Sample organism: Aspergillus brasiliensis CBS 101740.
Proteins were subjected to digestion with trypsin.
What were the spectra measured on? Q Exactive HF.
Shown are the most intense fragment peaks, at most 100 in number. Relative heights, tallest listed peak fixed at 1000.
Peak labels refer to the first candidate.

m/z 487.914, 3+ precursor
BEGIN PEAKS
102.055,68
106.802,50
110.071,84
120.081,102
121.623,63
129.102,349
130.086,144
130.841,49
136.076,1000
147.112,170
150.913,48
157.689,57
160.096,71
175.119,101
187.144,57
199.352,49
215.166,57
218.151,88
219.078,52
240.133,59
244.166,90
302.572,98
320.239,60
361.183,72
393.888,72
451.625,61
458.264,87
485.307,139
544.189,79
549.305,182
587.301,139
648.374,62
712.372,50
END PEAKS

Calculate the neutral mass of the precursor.
The calculation (m/z − 1.00728) × 3 returns 1460.720 Da.

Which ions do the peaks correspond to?
- imm(E), 102.06
- y1-H2O, 129.10
- y1-NH3, 130.09
- imm(Y), 136.08
- y1, 147.11
- y2, 218.15
- internal-AM(+15.99), 219.08
- b4, 458.26
- y5-CH4SO, 485.31
- y5, 549.31
- b5, 587.30
- y6-CH4SO, 648.37
- y6, 712.37

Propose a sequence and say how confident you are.
- KSELEYYAM(+15.99)LAK (confidence 0.99)